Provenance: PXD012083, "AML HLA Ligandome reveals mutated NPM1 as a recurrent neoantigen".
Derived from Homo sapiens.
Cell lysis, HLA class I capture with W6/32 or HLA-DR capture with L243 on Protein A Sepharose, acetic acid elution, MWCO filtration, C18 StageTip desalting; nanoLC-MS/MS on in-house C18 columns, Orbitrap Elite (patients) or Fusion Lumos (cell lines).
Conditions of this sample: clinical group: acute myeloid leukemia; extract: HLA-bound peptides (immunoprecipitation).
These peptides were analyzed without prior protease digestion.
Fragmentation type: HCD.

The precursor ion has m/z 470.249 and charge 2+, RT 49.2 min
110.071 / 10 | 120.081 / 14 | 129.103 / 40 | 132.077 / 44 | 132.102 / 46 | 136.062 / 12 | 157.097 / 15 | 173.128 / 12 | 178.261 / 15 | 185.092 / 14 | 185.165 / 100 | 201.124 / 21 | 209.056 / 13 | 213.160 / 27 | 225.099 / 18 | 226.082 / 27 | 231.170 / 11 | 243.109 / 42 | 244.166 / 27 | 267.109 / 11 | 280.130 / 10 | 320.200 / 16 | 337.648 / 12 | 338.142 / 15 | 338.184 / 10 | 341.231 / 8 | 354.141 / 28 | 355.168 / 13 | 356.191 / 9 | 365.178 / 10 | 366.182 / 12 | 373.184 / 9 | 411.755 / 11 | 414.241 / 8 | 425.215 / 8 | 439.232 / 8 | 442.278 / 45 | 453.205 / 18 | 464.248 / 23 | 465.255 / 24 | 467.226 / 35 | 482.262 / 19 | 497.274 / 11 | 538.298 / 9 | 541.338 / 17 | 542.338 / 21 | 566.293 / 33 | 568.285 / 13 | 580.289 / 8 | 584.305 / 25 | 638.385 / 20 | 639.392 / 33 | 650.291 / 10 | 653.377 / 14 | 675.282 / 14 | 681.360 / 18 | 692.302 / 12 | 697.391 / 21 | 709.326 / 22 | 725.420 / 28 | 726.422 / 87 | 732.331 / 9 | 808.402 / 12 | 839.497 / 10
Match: QNLSEHVL
Confidence: 45%
Other candidates: NQLSHEVL (confidence 35%)
Measured neutral mass: 938.483 Da
Peak assignments, assuming the first: 110.071 is Imm-H, 132.102 is y(1), 213.160 is y(2)-H2O, 225.099 is b(2)-H2O, 226.082 is b(2)-NH3, 231.170 is y(2), 243.109 is b(2), 338.184 is b(3)-H2O, 354.141 is int SEH, 355.168 is b(6)^2+, 356.191 is b(3), 425.215 is b(4)-H2O, 467.226 is int LSEH, 497.274 is y(4), 566.293 is y(5)-H2O, 584.305 is y(5), 692.302 is b(6)-NH3, 697.391 is y(6), 709.326 is b(6), 808.402 is b(7)